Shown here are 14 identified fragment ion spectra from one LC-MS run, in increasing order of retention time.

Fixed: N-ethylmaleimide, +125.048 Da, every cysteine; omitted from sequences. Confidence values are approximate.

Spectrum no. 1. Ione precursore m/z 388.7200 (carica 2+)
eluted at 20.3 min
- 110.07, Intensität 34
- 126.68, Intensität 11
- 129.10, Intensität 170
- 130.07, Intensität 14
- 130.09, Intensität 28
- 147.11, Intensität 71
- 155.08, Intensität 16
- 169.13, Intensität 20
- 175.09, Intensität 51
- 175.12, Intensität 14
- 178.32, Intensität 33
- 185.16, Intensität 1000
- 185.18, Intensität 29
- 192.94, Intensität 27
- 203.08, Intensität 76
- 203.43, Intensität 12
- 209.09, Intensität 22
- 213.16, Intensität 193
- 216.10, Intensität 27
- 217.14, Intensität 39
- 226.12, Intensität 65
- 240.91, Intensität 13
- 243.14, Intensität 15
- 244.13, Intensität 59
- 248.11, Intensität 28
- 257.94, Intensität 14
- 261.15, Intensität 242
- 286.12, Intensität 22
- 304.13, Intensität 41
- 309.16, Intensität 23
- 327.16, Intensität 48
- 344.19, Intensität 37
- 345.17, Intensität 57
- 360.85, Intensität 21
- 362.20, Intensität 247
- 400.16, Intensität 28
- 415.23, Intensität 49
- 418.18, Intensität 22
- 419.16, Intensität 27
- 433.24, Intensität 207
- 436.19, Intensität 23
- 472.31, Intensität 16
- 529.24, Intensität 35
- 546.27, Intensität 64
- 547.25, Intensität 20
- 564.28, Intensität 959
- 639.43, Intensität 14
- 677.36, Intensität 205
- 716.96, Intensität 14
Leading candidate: VIMATNK
Confidence: firm
Lower-ranked matches: n/a
Modified residues: none | Monoisotopic mass: 775.4262 Da
Peak annotations: 185.16: a2; 564.28: y5; 362.20: y3; 261.15: y2; 433.24: y4; 677.36: y6; 213.16: b2; 129.10: y1-18; 203.08: internal MA; 147.11: y1; 546.27: y5-18; 244.13: y2-17; 345.17: y3-17; 175.09: internal MA-28; 415.23: y4-18; 304.13: internal MAT; 344.19: y3-18; 130.09: y1-17; 216.10: internal TN; 286.12: internal MAT-18; 418.18: internal MATN; 547.25: y5-17; 243.14: y2-18

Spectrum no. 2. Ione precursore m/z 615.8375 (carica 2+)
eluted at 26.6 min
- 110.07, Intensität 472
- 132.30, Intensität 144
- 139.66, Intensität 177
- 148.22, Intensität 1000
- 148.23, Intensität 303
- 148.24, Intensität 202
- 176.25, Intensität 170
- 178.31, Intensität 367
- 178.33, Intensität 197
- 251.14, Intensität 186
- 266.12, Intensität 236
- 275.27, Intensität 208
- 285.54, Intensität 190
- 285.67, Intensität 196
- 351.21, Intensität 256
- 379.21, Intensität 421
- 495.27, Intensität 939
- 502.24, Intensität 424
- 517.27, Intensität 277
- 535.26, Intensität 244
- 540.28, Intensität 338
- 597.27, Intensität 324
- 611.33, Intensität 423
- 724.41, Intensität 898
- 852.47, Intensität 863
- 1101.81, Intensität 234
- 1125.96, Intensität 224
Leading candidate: AGIHQIAPNGPR
Confidence: good
Lower-ranked matches: n/a
Modified residues: none | Monoisotopic mass: 1229.6629 Da | From protein: BY PROTMAP: gi|472586019|gb|EMS23561.1| alpha/beta hydrolase, N-terminal domain protein [Rhodosporidium toruloides NP11] gi|647395579|emb|CDR37105.1| RHTO0S02e10836g1_1 [Rhodosporidium toruloides] (FGENESH: predicted gene_1.110, A0A0K3C3U6) | Position in protein: 10-21
Peak annotations: 495.27: y9^2+; 724.41: y7; 852.47: y8; 110.07: Imm-H; 611.33: y6; 379.21: b4; 540.28: y5; 351.21: a4; 266.12: internal HQ

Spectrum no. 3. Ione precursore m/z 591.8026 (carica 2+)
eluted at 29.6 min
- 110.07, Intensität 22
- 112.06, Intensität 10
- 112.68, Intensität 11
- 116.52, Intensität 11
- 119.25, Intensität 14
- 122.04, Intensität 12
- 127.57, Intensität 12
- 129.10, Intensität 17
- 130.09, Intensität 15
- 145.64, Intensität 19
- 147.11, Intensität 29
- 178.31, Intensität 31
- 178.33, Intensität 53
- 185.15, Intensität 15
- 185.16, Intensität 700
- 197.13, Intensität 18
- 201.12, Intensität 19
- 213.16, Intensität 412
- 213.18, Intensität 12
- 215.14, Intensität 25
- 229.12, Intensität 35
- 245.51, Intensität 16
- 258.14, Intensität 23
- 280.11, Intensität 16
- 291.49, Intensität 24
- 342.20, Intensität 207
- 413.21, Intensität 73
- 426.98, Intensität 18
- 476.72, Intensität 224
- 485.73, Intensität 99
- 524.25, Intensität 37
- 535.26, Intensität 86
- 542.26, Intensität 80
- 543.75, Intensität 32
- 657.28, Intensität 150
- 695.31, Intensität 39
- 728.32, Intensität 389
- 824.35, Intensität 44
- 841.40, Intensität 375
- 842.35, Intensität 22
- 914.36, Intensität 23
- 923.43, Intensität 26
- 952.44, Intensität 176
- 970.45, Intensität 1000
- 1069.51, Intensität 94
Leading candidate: LVELADEHEK
Confidence: firm
Lower-ranked matches: n/a
Modified residues: none | Monoisotopic mass: 1181.5928 Da | From protein: Vacuolar sorting protein Vps3844 C-terminal domain-containing protein (FGENESH: predicted gene_2.9, A0A0K3C5L4) | Position in protein: 222-231
Peak annotations: 970.45: y8; 185.16: a2; 213.16: b2; 728.32: y6; 841.40: y7; 476.72: y8-18^2+; 342.20: b3; 952.44: y8-18; 657.28: y5; 485.73: y8^2+; 1069.51: y9; 535.26: y9^2+; 542.26: y4; 413.21: y3; 524.25: y4-18; 229.12: internal VE; 147.11: y1; 258.14: y2-18; 110.07: Imm-H; 201.12: internal VE-28; 129.10: y1-18; 130.09: y1-17

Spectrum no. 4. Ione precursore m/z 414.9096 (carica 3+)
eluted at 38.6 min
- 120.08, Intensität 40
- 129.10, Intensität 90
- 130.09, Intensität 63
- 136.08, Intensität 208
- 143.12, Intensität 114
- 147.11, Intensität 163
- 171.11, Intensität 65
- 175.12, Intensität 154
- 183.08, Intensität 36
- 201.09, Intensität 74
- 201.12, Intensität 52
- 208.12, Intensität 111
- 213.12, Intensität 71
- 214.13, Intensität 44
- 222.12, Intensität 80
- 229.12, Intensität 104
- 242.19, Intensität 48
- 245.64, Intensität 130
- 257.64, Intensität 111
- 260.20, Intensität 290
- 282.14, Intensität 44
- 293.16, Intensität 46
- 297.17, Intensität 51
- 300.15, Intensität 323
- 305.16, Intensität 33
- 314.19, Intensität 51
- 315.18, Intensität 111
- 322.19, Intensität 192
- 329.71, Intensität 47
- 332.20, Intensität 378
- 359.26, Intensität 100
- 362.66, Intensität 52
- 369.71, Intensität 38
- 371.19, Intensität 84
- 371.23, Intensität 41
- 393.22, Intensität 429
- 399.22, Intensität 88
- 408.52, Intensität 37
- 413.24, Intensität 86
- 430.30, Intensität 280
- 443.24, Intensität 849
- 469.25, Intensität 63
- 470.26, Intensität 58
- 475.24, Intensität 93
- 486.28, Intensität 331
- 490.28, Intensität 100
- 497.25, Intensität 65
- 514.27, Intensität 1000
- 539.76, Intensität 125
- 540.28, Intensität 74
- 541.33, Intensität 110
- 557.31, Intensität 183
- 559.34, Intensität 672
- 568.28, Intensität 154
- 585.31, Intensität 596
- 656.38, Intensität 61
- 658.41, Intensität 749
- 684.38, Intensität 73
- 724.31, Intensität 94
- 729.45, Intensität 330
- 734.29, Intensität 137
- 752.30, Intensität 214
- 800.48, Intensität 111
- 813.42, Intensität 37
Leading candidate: RGTQAAVEAVLK
Confidence: firm
Lower-ranked matches: n/a
Modified residues: none | Monoisotopic mass: 1241.7092 Da
Peak annotations: 514.27: b5; 443.24: b4; 658.41: y6; 559.34: y5; 585.31: b6; 486.28: a5; 729.45: y7; 300.15: internal AVE; 260.20: y2; 430.30: y4; 557.31: a6; 147.11: y1; 568.28: b6-17; 143.12: internal AV-28; 800.48: y8; 315.18: b3; 257.64: b5^2+; 541.33: y5-18; 229.12: internal VE; 359.26: y3; 129.10: y1-18; 399.22: internal VEAV; 413.24: internal EAVL; 371.19: internal AAVE; 222.12: b4^2+; 201.09: internal EA; 684.38: b7; 213.12: b4-18^2+; 171.11: internal AV; 497.25: b5-17; 130.09: y1-17; 656.38: a7; 201.12: internal VE-28; 297.17: b3-18; 242.19: y2-18; 329.71: y6^2+; 293.16: b6^2+; 214.13: b2; 282.14: internal AVE-18; 813.42: b8; 183.08: internal EA-18

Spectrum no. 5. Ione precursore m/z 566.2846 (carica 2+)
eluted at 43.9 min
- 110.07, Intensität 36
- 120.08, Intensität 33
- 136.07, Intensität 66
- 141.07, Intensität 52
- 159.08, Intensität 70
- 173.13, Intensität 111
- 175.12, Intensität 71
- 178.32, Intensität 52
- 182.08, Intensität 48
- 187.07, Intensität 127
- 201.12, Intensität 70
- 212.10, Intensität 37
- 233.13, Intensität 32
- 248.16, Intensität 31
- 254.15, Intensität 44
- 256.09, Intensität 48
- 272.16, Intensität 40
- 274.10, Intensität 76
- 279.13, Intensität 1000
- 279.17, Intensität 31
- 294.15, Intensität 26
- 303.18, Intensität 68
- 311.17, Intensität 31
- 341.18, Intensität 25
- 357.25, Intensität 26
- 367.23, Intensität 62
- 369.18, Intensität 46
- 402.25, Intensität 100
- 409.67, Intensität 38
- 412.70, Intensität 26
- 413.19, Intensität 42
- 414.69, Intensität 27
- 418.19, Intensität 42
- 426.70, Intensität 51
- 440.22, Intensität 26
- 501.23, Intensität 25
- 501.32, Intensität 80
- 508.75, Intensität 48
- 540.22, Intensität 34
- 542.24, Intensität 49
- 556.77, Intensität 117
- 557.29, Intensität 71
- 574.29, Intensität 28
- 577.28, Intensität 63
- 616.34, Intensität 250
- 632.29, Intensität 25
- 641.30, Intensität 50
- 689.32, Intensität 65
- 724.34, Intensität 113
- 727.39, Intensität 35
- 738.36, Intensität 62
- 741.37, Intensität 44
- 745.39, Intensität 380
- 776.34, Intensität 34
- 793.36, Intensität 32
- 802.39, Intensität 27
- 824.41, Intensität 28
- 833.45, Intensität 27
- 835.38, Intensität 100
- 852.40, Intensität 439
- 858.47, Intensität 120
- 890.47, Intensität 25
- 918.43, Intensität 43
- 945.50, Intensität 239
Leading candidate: GESLEDVVQR
Confidence: firm
Lower-ranked matches: n/a
Modified residues: none | Monoisotopic mass: 1130.5568 Da
Peak annotations: 745.39: y6; 616.34: y5; 945.50: y8; 187.07: b2; 858.47: y7; 402.25: y3; 501.32: y4; 274.10: b3; 557.29: parent-18^2+; 175.12: y1; 159.08: a2; 303.18: y2; 256.09: b3-18; 369.18: b4-18

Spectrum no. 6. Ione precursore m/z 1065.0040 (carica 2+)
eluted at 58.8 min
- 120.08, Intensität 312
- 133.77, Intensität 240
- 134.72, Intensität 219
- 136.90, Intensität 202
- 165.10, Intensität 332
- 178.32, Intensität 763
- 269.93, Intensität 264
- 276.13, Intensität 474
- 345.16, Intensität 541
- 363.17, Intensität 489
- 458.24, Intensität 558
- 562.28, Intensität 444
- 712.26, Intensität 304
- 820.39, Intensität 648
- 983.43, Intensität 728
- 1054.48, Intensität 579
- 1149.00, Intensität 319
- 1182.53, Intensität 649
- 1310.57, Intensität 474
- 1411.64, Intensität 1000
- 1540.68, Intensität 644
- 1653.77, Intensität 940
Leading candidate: FQSILETQQAYEETEQGK
Confidence: firm
Lower-ranked matches: n/a
Modified residues: none | Monoisotopic mass: 2127.9960 Da | From protein: BY PROTMAP: gi|472580707|gb|EMS18485.1| Pol II transcription elongation factor [Rhodosporidium toruloides NP11] gi|647402933|emb|CDR49121.1| RHTO0S23e01068g1_1 [Rhodosporidium toruloides] (FGENESH: predicted gene_1.53, A0A0K3C6C1) | Position in protein: 1031-1048
Peak annotations: 1411.64: y12; 1653.77: y14; 983.43: y8; 1182.53: y10; 1540.68: y13; 1054.48: y9; 458.24: b4-18; 345.16: b3-18; 363.17: b3; 276.13: b2; 1310.57: y11; 562.28: y5; 120.08: Imm-F

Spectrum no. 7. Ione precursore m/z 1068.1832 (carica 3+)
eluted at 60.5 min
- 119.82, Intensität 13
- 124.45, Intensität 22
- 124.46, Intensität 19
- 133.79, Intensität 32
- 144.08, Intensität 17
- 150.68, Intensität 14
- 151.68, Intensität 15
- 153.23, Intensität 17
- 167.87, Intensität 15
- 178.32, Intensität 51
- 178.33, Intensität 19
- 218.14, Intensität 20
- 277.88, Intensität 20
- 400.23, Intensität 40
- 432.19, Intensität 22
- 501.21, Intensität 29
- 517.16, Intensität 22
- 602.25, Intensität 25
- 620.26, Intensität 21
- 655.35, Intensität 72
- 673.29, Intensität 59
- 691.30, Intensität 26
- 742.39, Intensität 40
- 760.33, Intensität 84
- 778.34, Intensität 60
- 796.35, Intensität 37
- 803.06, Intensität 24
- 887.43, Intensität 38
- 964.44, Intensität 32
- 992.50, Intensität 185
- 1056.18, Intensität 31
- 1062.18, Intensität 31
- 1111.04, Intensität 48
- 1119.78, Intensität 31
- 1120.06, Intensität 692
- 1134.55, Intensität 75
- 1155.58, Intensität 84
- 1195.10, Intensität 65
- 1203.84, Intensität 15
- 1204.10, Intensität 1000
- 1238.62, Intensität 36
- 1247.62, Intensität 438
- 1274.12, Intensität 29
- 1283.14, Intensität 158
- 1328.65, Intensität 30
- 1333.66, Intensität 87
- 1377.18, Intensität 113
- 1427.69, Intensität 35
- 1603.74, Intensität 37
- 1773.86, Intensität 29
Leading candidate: GFGSTSTASPAPGTPLGLSTSGHGSFTSPGTPAGR
Confidence: good
Lower-ranked matches: n/a
Modified residues: none | Monoisotopic mass: 3201.5327 Da
Peak annotations: 1204.10: y26^2+; 1120.06: y24^2+; 1247.62: y27^2+; 992.50: y21^2+; 1283.14: y28^2+; 1377.18: y30^2+; 1333.66: y29^2+; 1155.58: y25^2+; 1134.55: y12; 655.35: y7; 1195.10: y26-18^2+; 778.34: b9-18; 1111.04: y24-18^2+; 742.39: y8; 400.23: y4; 887.43: y19^2+; 796.35: b9; 1603.74: y17; 1238.62: y27-18^2+; 1427.69: y31^2+; 964.44: b11; 1062.18: parent-18^3+; 1773.86: y19; 1274.12: y28-18^2+; 691.30: b8-18; 432.19: b5-18; 620.26: b7-18

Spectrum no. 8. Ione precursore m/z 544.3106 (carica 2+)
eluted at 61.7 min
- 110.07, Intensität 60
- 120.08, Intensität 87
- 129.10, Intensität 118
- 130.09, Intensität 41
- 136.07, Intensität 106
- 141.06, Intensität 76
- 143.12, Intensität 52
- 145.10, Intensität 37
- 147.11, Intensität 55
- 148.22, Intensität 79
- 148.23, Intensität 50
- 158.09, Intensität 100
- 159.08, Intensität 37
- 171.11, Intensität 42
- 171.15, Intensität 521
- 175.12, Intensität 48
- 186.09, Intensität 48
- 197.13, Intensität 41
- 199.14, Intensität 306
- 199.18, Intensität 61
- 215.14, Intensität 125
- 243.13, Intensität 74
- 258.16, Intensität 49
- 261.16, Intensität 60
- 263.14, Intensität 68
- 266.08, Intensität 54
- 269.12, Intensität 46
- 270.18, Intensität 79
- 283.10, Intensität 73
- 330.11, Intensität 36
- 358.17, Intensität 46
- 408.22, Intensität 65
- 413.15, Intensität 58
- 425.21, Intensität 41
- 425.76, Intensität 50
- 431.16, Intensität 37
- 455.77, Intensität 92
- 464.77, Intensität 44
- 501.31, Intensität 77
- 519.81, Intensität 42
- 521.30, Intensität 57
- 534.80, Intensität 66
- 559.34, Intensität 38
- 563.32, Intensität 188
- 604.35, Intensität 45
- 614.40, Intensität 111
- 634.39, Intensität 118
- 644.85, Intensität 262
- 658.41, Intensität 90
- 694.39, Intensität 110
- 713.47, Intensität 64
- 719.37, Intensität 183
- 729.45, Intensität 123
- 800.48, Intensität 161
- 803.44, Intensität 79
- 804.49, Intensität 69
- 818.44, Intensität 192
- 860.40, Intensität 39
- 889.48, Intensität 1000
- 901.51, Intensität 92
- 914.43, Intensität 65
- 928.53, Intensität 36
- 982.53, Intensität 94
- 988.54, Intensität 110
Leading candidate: VVAVDWALSK
Confidence: firm
Lower-ranked matches: n/a
Modified residues: none | Monoisotopic mass: 1086.6073 Da
Peak annotations: 889.48: y8; 171.15: a2; 199.14: b2; 818.44: y7; 719.37: y6; 129.10: y1-18; 988.54: y9; 270.18: b3; 147.11: y1; 604.35: y5; 130.09: y1-17

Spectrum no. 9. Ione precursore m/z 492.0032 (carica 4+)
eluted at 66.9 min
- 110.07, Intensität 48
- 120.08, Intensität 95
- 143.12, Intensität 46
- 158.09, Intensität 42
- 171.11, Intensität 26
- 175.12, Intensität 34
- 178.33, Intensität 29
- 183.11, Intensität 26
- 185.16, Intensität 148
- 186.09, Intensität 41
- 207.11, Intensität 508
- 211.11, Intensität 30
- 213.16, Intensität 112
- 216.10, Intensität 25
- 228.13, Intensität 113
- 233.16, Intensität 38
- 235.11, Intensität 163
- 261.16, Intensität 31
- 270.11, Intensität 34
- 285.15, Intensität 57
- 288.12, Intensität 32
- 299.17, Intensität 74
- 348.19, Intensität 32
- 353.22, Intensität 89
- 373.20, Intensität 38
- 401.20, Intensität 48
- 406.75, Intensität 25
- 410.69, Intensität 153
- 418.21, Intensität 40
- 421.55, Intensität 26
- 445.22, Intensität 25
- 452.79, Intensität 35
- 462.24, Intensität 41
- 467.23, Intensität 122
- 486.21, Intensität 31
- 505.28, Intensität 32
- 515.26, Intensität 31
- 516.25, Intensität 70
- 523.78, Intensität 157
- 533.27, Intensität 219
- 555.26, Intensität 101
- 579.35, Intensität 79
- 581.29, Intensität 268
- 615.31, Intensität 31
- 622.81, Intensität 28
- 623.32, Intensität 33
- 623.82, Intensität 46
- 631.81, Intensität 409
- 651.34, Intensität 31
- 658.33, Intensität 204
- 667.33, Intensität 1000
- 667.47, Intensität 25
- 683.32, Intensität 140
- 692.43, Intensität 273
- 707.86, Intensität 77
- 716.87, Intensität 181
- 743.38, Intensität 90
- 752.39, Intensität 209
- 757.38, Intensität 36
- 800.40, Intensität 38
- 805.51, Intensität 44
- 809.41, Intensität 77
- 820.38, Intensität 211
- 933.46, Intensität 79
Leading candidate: SFLNAVATDIIHQHNER
Confidence: firm
Lower-ranked matches: n/a
Modified residues: none | Monoisotopic mass: 1963.9864 Da
Peak annotations: 667.33: y11^2+; 207.11: a2; 631.81: y10^2+; 581.29: y9^2+; 533.27: b5; 820.38: y6; 752.39: y13^2+; 658.33: y11-18^2+; 716.87: y12^2+; 235.11: b2; 523.78: y8^2+; 410.69: y6^2+; 683.32: y5; 467.23: y7^2+; 228.13: internal LN; 555.26: y4; 120.08: Imm-F; 743.38: y13-18^2+; 933.46: y7; 707.86: y12-18^2+; 809.41: y14^2+; 299.17: internal LNA; 516.25: b5-17; 285.15: internal NAV; 401.20: internal ATDI; 110.07: Imm-H; 143.12: internal AV-28; 158.09: y1-17; 462.24: b4; 186.09: internal NA; 418.21: y3; 800.40: y14-18^2+; 233.16: internal FL-28; 270.11: internal ATD-18; 175.12: y1; 288.12: internal ATD; 505.28: a5; 348.19: b3; 515.26: b5-18; 615.31: b6-17; 261.16: internal FL; 622.81: y10-18^2+; 171.11: internal AV; 421.55: y10^3+; 445.22: y11^3+

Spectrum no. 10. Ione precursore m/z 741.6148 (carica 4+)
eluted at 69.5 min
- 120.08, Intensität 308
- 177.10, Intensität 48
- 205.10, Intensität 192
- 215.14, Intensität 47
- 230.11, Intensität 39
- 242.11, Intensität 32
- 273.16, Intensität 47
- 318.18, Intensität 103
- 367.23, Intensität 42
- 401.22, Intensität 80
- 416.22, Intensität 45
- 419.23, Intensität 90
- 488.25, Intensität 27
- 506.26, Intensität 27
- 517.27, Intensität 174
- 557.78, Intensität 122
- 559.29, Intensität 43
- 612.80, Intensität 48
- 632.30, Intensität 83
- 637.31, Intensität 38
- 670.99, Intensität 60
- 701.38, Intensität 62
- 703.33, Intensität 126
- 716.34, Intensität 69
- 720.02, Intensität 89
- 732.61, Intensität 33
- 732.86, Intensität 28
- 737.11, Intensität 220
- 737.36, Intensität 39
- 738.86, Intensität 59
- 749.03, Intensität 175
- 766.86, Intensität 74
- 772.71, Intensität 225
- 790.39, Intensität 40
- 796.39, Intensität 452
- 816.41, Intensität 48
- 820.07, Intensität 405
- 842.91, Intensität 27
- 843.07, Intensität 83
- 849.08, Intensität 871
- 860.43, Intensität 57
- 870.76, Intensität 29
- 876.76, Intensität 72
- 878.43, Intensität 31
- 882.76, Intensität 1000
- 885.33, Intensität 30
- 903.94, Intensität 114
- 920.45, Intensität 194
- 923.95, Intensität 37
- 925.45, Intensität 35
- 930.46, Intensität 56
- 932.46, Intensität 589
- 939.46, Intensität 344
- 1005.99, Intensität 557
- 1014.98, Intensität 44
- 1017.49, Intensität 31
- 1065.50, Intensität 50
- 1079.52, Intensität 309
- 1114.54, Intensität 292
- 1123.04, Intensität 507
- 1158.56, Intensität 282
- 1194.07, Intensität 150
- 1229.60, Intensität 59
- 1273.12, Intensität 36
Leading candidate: FGLTSAAASFFGSSRPHQPSNLADTGPSR
Confidence: firm
Lower-ranked matches: n/a
Modified residues: none | Monoisotopic mass: 2962.4322 Da
Peak annotations: 882.76: y26^3+; 849.08: y25^3+; 932.46: y18^2+; 1005.99: y19^2+; 1123.04: y21^2+; 796.39: y23^3+; 820.07: y24^3+; 939.46: y28^3+; 1079.52: y20^2+; 120.08: Imm-F; 1114.54: y11; 1158.56: y22^2+; 772.71: y22^3+; 737.11: parent-18^4+; 920.45: y27^3+; 205.10: b2; 749.03: y21^3+; 517.27: y5; 1194.07: y23^2+; 703.33: y7; 557.78: y11^2+; 903.94: y17^2+; 318.18: b3; 419.23: b4; 720.02: y20^3+; 632.30: y6; 401.22: b4-18; 670.99: y19^3+; 738.86: y14^2+; 1229.60: y24^2+; 860.43: y16^2+; 930.46: y9; 1065.50: b21-18^2+; 816.41: y8; 177.10: a2; 612.80: y12-18^2+; 215.14: internal LT; 416.22: y4; 559.29: b6-18; 737.36: parent-17^4+; 230.11: internal SAA; 923.95: y18-17^2+; 1273.12: y25^2+; 925.45: b18^2+; 242.11: internal GPS; 1017.49: y10; 506.26: b5; 488.25: b5-18

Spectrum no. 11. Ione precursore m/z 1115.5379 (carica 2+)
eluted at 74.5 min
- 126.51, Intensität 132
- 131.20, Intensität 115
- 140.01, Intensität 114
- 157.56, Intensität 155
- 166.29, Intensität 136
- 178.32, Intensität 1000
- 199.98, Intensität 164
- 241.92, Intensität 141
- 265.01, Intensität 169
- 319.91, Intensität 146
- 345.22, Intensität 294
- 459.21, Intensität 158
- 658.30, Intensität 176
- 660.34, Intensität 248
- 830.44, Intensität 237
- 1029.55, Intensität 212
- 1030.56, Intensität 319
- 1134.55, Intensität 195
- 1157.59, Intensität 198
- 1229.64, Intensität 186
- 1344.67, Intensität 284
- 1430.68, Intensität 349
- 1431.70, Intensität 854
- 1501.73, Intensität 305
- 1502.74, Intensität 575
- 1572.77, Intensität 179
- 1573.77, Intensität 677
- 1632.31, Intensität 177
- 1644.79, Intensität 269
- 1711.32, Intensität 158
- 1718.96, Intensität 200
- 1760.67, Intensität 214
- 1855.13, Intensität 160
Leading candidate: ESLEQAAASDAQAQGLWEGIR
Confidence: good
Lower-ranked matches: n/a
Modified residues: none | Monoisotopic mass: 2229.0662 Da
Peak annotations: 1430.68: y13; 1501.73: y14; 345.22: y3; 660.34: y5; 830.44: y7; 1029.55: y9; 1157.59: y10; 1572.77: y15; 658.30: b6; 459.21: b4

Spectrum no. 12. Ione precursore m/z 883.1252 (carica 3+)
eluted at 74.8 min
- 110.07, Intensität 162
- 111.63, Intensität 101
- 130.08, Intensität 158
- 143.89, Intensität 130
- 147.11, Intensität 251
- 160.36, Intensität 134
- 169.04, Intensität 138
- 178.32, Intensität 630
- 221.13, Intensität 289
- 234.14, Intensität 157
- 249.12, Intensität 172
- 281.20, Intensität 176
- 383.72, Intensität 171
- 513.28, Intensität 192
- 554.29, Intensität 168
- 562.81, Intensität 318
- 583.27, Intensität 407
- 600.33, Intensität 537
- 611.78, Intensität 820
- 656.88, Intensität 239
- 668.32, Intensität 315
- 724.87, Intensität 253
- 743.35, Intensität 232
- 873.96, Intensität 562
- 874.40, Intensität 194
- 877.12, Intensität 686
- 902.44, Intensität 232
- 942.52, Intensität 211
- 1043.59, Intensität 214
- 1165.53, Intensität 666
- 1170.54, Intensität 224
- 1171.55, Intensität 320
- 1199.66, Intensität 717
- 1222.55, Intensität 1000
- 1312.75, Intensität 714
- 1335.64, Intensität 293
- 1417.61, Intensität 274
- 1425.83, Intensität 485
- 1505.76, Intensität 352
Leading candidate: RGWVVSVASTVGLIGPGHMSAYTSSK
Confidence: good
Lower-ranked matches: n/a
Modified residues: none | Monoisotopic mass: 2646.3588 Da | From protein: Uncharacterized protein (B0I71DRAFT_128036, A0A1D8N5I5) | Position in protein: 209-234
Peak annotations: 1222.55: y12; 611.78: y12^2+; 1199.66: b12; 1312.75: b13; 877.12: parent-18^3+; 1165.53: y11; 600.33: b12^2+; 1425.83: b14; 583.27: y11^2+; 1505.76: y15; 562.81: b11-18^2+; 668.32: y13^2+; 1335.64: y13; 724.87: y14^2+; 147.11: y1; 656.88: b13^2+; 743.35: y7; 942.52: b9; 874.40: y8; 513.28: b10-18^2+; 383.72: b7-18^2+; 110.07: Imm-H; 130.08: y1-17; 234.14: y2

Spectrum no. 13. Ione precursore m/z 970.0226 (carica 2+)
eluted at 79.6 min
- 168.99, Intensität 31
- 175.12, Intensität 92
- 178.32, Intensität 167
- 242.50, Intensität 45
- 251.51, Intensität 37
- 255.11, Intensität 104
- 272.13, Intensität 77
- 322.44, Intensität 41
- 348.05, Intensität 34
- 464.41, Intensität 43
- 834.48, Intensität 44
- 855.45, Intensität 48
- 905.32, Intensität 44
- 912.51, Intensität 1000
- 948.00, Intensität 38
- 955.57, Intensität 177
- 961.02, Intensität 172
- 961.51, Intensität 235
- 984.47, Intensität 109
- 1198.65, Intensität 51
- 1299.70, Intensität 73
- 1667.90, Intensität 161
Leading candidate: DRPASLTNEPVALVGMLR
Confidence: good
Lower-ranked matches: n/a
Modified residues: none | Monoisotopic mass: 1938.0357 Da | From protein: SURF1-like protein (FGENESH: predicted gene_5.424, A0A0K3CDM5) | Position in protein: 184-201
Peak annotations: 912.51: y17^2+; 961.51: parent-17^2+; 955.57: y9; 961.02: parent-18^2+; 1667.90: y16; 984.47: b9; 255.11: b2-17; 175.12: y1; 272.13: b2; 1299.70: y12; 1198.65: y11; 855.45: b8; 834.48: y16^2+

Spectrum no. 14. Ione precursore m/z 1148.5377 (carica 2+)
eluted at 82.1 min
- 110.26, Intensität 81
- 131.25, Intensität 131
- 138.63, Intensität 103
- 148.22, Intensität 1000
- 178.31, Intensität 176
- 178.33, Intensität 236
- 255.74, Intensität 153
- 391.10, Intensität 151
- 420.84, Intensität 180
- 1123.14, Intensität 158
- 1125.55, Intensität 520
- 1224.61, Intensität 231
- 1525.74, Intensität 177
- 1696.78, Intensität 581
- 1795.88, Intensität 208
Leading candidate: DASVQVGNDWVSLEEIEYSR
Confidence: good
Lower-ranked matches: n/a
Modified residues: none | Monoisotopic mass: 2295.0655 Da
Peak annotations: 1696.78: y14; 1125.55: y9; 1224.61: y10; 1795.88: y15; 1525.74: y12

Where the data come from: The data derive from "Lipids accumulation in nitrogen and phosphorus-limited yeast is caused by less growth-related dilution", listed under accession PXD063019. Species listed for the study: Yarrowia lipolytica and Rhodotorula toruloides. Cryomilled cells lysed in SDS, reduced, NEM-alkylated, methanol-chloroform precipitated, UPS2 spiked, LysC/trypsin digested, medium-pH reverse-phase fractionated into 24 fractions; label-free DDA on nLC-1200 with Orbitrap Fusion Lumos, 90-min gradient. Recorded for this sample: strain: IFO0880; material: cells; method: label-free data-dependent acquisition, Orbitrap Fusion Lumos. Digested with trypsin. Ions fragmented via HCD.